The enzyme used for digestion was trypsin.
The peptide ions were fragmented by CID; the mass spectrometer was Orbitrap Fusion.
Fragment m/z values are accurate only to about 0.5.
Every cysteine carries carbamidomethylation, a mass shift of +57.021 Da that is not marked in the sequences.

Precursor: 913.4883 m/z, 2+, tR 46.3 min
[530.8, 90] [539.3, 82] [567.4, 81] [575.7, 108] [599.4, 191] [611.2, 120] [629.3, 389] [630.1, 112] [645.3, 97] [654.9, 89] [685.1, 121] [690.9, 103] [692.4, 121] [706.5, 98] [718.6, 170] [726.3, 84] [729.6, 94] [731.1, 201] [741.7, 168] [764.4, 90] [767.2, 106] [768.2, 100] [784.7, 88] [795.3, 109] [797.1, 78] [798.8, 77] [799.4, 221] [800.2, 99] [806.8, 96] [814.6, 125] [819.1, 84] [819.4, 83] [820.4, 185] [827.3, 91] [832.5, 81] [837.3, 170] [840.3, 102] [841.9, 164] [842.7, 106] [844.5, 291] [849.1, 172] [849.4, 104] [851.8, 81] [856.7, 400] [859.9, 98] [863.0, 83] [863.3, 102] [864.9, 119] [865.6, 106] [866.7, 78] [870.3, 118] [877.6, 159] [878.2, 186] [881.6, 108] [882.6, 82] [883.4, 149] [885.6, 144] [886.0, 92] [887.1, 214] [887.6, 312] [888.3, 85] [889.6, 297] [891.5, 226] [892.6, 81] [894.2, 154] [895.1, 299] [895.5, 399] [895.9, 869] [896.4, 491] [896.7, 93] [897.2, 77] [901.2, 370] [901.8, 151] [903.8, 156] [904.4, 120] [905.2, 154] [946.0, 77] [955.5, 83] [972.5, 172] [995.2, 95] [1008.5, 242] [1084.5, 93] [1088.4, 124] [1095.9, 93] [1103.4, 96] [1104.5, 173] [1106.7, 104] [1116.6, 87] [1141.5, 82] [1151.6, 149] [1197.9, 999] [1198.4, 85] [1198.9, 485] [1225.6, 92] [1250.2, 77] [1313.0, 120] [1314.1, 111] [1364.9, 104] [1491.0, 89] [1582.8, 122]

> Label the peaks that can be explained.
844.5 is y7, 972.5 is y8 +Q, 1197.9 is y10 +PK, 599.4 is y10^2, 706.5 is y12^2 +VD, 814.6 is y14^2 +SE, 863.0 is y15^2 +P, 629.3 is b6, 726.3 is b7 +P, 955.5 is y8-NH3, 611.2 is b6-H2O

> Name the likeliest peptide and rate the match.
TPSEVDPKQLQDLSIR (0.99)

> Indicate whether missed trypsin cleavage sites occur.
It contains 1, located after K8.